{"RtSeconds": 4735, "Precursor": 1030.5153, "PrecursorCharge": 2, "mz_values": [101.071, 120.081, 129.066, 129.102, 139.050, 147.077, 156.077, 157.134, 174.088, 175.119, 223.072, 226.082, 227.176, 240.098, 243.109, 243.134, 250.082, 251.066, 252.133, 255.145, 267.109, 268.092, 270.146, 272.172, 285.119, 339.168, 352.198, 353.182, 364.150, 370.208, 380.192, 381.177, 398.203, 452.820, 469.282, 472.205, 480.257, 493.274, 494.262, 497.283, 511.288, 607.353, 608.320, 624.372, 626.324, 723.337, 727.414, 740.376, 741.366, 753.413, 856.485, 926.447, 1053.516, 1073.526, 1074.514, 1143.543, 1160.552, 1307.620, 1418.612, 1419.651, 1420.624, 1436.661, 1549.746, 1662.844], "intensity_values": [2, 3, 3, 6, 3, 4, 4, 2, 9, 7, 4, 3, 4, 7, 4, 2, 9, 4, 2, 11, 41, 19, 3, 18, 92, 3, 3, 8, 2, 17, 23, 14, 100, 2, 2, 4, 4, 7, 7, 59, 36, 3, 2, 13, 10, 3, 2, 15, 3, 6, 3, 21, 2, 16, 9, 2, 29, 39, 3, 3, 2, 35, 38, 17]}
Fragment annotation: imm Q at 101.071, imm F at 120.081, a1 at 129.066, y1 at 175.119, int(LL) at 227.176, int(LE) at 243.134, y2-NH3 at 255.145, b2-H2O at 267.109, b2-NH3 at 268.092, y2 at 272.172, b2 at 285.119, int(EFS) at 364.150, a3 at 370.208, b3-H2O at 380.192, b3-NH3 at 381.177, b3 at 398.203, y4-NH3 at 480.257, b4-H2O at 493.274, b4-NH3 at 494.262, y4 at 497.283, b4 at 511.288, y5-H2O at 608.320, b5 at 624.372, y5 at 626.324, y6-NH3 at 723.337, y6 at 740.376, b6 at 753.413, y7 at 926.447, y8 at 1073.526, y9 at 1160.552, y10 at 1307.620, y11 at 1436.661, y12 at 1549.746, y13 at 1662.844
Peptide call: [Acetyl]-NQLLLEFSFWNEPQPR
Probability correct: 75%
Close rivals: something else, 25%
Observed mass: 2059.016 Da

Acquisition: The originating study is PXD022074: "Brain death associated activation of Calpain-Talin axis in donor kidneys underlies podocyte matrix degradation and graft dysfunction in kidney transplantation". Derived from Homo sapiens. Sample conditions: run type: fraction series; material: kidney cortex biopsy, pooled; fraction: gel slice 18. The proteins were cleaved with trypsin. The experiment used Q Exactive HF as its mass spectrometer.